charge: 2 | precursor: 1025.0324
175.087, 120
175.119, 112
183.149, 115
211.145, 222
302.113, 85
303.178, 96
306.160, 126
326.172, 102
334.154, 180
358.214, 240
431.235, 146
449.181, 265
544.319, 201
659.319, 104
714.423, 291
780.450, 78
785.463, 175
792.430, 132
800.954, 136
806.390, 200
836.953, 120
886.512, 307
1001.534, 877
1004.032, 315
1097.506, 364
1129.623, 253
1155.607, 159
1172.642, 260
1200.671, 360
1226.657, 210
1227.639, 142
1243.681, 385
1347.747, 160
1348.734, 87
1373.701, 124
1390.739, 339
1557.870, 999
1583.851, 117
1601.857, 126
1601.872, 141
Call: FWDPLFAK(carb)DTAGLLQQR
Estimated confidence: 0.90
Matched intensity: 64%
Backbone bonds with an ion: 13 of 16
Protein: Pyruvate dehydrogenase E1 component (aceE, Q59637)
Protein positions: 292-308
Observed mass: 2048.050 Da
Fragment assignments: {"175.119": "y1", "183.149": "int(PL-CO)", "211.145": "int(PL)", "302.113": "int(WD)", "303.178": "y2", "306.160": "a2", "326.172": "int(DPL)", "334.154": "b2", "358.214": "int(PLF)", "431.235": "y3", "449.181": "b3", "544.319": "y4", "659.319": "b5", "714.423": "y6", "785.463": "y7", "792.430": "y14-NH3^2+", "800.954": "y14^2+", "806.390": "b6", "886.512": "y8", "1001.534": "y9", "1155.607": "y10-NH3", "1172.642": "y10", "1226.657": "y11-NH3", "1243.681": "y11", "1373.701": "y12-NH3", "1390.739": "y12", "1583.851": "y14-NH3"}

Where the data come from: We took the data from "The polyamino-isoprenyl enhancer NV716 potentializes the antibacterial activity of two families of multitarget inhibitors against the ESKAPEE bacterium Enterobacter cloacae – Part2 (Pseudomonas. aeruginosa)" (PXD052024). The sample originates from Pseudomonas aeruginosa BWHPSA046. Sample details: strain: PAO1; material: total cell lysate; extract: streptavidin enrichment of desthiobiotin-clicked proteins. The protease here was trypsin. Measurements were performed with Q Exactive Plus as the instrument. Fragment m/z values are singly charged equivalents where a charge could be assigned, and as recorded otherwise.